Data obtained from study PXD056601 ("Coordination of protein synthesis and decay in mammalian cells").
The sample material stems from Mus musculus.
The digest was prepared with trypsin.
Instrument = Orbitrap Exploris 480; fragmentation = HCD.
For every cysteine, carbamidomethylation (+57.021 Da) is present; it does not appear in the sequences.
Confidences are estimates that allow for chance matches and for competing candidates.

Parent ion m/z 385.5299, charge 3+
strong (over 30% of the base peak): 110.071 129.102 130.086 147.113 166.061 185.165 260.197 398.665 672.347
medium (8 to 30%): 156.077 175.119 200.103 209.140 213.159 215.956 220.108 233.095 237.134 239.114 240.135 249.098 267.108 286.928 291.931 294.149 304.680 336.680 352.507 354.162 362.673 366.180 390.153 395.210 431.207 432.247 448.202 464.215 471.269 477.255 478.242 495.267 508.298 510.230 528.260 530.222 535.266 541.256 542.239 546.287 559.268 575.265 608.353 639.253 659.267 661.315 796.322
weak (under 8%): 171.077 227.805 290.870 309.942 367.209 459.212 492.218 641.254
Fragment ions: 147.11 [y_1 +K]; 260.20 [y_2 +I]; 432.25 [y_4 +GD]; 546.29 [y_5 +N]; 661.32 [y_6 +D]; 395.21 [y_7++ +K]; 528.26 [y_9++ +HE]; 352.51 [y_9+++]; 237.13 [b_2 +VH]; 366.18 [b_3 +E]; 448.20 [b_8++]; 129.10 [y_1-H2O]; 130.09 [y_1-NH3]; 209.14 [a_2]; 510.23 [int. HEKD]; 110.07 [imm(H)]
Assignment: VHEKDNGDIK
Confidence: 99%
PTMs: none
Formula: C48H79N15O18
Matched intensity: 42%
Cleavages seen: 8 of 9
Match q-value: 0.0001
Source protein: Signal peptidase complex catalytic subunit SEC11C (Sec11c, Q9D8V7)
Position in protein: 113-122
Organism: Mus musculus
Observed mass: 1153.568 Da